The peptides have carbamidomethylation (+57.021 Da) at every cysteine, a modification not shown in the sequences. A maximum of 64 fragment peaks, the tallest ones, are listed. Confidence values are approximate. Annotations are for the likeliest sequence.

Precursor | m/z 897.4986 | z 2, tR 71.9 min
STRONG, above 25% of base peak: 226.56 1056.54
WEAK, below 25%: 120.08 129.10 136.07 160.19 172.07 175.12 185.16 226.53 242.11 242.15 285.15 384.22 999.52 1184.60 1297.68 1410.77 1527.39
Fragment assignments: 175.12: y1 +R, 999.52: y10, 1056.54: y11 +G, 1184.60: y12 +Q, 1297.68: y13 +L, 1410.77: y14 +I, 172.07: b2 +GN, 285.15: b3 +I, 384.22: b4 +V, 242.15: LQ internal
Likeliest peptide: GNIVILQGPLGGSGEINR
Est. probability: 90%
Precursor error: +1.7 ppm | Explained intensity: 44% | Backbone bonds with an ion: 8 of 17 | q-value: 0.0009 | Order taken from the database: G1-N2, P9-N17

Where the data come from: Experimental condition: material: tomb wall material. The protease used was trypsin. Mass spectrometer: Orbitrap Exploris 480. Fragmentation method: HCD.